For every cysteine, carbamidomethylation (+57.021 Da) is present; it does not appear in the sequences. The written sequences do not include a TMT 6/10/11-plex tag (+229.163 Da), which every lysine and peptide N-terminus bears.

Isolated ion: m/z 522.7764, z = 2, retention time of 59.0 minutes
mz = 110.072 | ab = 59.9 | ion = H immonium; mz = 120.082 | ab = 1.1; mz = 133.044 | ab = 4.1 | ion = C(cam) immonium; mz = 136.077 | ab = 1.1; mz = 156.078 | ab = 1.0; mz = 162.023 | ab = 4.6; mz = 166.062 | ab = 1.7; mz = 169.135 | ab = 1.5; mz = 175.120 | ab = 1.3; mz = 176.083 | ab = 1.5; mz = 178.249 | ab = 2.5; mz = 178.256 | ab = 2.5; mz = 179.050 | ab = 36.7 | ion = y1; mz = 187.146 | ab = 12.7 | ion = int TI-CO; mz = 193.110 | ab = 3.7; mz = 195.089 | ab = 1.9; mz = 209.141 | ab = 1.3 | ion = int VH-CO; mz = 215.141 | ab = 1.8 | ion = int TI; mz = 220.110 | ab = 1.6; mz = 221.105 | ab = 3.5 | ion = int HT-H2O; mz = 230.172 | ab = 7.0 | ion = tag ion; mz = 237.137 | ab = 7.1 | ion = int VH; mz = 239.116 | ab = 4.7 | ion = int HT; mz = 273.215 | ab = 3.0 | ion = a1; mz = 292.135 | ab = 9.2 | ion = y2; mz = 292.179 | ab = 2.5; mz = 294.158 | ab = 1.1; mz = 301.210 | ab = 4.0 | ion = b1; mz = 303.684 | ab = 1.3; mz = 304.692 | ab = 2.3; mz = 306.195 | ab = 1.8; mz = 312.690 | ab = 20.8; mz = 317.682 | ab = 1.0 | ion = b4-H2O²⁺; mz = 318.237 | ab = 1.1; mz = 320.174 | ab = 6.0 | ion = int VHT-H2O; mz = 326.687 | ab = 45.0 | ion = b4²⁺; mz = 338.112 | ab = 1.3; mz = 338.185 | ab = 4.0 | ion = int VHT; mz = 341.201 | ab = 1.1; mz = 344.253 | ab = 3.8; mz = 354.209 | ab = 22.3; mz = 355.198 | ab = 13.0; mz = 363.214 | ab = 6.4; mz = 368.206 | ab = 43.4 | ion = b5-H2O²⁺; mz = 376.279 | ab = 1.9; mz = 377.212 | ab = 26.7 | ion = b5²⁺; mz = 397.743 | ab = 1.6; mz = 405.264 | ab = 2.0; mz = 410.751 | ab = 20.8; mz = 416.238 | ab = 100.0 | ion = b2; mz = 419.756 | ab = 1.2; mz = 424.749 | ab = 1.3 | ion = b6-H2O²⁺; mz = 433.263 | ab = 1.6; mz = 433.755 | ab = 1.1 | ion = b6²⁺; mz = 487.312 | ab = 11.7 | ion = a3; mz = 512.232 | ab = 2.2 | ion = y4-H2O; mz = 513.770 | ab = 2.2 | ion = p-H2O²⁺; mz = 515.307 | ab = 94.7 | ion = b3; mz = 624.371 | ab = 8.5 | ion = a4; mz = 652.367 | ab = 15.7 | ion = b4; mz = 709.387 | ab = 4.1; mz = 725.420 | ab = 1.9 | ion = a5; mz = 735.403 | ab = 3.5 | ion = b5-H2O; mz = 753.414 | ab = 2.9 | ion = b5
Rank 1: ADVHTIC [95%]
Mods: only the fixed ones; Cleavages seen: 6 of 6; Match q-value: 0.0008; From protein: ATP-dependent Clp protease proteolytic subunit 2 (clpP2, Q24S49); Residues: 87-93; Organism: Desulfitobacterium hafniense; Precursor neutral mass: 1043.538 Da; Residues whose order the peaks leave open: none

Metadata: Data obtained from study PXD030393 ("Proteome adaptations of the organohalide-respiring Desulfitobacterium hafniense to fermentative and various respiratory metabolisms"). This one is from Desulfitobacterium hafniense DCB-2. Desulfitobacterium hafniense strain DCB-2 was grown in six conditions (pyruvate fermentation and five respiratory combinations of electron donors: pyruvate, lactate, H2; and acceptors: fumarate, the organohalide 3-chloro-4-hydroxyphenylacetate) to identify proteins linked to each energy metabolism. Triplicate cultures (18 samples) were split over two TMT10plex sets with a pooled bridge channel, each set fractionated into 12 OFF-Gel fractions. Protein digestion was performed with trypsin. The fragmentation method was HCD, and the measurements were made on Orbitrap Fusion Lumos.